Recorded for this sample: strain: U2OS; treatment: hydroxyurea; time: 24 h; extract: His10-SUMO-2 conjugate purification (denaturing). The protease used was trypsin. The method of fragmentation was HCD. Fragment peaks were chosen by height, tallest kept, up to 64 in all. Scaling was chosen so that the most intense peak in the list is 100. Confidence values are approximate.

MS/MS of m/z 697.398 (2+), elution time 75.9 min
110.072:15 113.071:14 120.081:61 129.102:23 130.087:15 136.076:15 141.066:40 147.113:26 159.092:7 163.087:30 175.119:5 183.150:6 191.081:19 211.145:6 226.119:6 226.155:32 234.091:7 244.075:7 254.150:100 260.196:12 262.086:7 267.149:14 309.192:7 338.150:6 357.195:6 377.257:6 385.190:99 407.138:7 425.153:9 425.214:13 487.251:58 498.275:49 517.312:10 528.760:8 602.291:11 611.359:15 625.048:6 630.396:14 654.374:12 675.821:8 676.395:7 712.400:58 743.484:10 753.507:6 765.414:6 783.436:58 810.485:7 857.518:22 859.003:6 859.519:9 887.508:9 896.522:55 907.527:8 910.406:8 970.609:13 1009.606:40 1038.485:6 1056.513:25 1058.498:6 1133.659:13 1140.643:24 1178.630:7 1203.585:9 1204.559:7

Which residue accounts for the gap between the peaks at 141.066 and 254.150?
For a gap of 113.084, the match is leucine or isoleucine (L/I), with residue mass 113.084.

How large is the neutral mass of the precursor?
1392.781 Da [(m/z − 1.00728) × 2].

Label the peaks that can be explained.
254.150 -> b2, 385.190 -> b3, 487.251 -> y4, 783.436 -> y7, 712.400 -> y6, 896.522 -> y8, 498.275 -> b4, 1009.606 -> y9, 141.066 -> b1, 226.155 -> a2, 147.113 -> y1, 1140.643 -> y10, 129.102 -> y1-H2O, 130.087 -> y1-NH3, 611.359 -> b5, 113.071 -> a1, 357.195 -> a3, 226.119 -> internal PQ

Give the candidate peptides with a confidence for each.
[Carbamyl]-PLMLIAPKPQDK
ID confidence: 0.99

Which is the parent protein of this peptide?
Activity-dependent neuroprotector homeobox protein (ADNP, Q9H2P0), residues 267 to 278.

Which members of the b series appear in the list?
b1, b2, b3, b4 and b5.

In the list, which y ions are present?
y1, y4, y6, y7, y8, y9 and y10.